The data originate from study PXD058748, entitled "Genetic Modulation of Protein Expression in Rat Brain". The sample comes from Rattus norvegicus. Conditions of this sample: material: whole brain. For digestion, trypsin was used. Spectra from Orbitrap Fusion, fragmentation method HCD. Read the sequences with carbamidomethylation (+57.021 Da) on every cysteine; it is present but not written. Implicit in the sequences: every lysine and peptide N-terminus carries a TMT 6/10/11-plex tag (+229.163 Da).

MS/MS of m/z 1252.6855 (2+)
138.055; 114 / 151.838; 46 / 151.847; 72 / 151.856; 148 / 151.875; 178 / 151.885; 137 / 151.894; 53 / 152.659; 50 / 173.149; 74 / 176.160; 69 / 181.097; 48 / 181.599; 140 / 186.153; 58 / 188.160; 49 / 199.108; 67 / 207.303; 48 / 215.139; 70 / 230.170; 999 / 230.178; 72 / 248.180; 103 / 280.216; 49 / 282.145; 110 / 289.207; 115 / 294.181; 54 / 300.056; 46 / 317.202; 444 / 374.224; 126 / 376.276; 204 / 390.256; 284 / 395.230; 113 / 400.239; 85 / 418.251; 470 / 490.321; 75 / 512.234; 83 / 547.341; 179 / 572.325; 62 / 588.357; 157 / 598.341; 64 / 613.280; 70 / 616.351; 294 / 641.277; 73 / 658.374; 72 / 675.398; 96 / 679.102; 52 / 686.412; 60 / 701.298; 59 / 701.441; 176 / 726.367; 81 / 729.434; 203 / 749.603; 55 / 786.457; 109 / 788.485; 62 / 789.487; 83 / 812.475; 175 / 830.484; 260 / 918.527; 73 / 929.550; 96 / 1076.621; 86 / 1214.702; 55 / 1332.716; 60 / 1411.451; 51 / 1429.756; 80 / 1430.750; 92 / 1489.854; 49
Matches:
1. STPTLTVFPPSTEELQGNK - confident
Modified residues: only the fixed ones
Elemental formula: C106[13C]8H184N24[15N]2O36
Monoisotopic mass: 2503.3576 Da
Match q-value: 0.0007
Residues whose order the peaks leave open: P3-T4, P9-E14
What each peak is:
mz,ion
181.10,internal TP-H2O
199.11,internal TP
215.14,internal TL
230.17,cleaved tag
282.15,internal PPS
289.21,a(1)
317.20,b(1)
376.28,y(1)
390.26,a(2)
400.24,b(2)-H2O
418.25,b(2)
490.32,y(2)
512.23,internal PPSTE
547.34,y(3)
588.36,a(4)
598.34,b(4)-H2O
616.35,b(4)
641.28,internal PPSTEE
658.37,y(4)-NH3
675.40,y(4)
701.44,a(5)
729.43,b(5)
788.49,y(5)
812.48,b(6)-H2O
830.48,b(6)
929.55,b(7)
1076.62,b(8)